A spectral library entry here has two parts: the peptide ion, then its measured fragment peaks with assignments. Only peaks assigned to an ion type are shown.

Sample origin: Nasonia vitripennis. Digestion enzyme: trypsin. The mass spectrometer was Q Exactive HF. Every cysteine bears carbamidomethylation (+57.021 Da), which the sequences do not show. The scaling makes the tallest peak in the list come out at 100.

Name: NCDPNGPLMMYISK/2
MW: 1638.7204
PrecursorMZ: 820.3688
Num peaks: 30
129.102 18 y1-18
130.086 7 y1-17
133.043 4 Imm-C(cam)
136.076 8 Imm-Y
147.113 14 y1
172.071 5 internal NG
184.107 5 internal PN-28
212.103 11 internal PN
216.134 6 y2-18
234.145 47 y2
247.086 9 a2
258.054 27 b2-17
269.124 5 internal PNG
275.081 80 b2
347.229 22 y3
373.079 9 b3-17
390.108 46 b3
510.292 27 y4
610.300 6 internal PNGPLM
617.304 9 y11-17^2+
625.817 12 y11^2+
636.289 5 internal PLMMY
641.331 25 y5
772.373 21 y6
982.514 26 y8
1039.529 36 y9
1153.577 19 y10
1233.591 12 y11-17
1250.627 100 y11
1365.657 24 y12
Confidence: 99%

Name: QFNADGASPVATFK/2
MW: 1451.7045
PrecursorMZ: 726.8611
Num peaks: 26
101.071 19 a1
120.081 45 Imm-F
129.102 100 y1-18
130.086 24 y1-17
147.112 47 y1
186.088 27 internal NA
248.138 42 a2
258.122 11 b2-18
259.108 16 b2-17
276.133 17 b2
294.181 18 y2
372.164 11 b3-18
373.149 61 b3-17
390.177 13 b3
395.227 18 y3
444.186 20 b4-17
466.264 22 y4
558.224 13 b5-18
662.388 43 y6
717.854 40 prec-18^2+
749.421 31 y7
820.450 11 y8
877.478 51 y9
992.500 41 y10
1063.542 24 y11
1177.580 29 y12
Confidence: 99%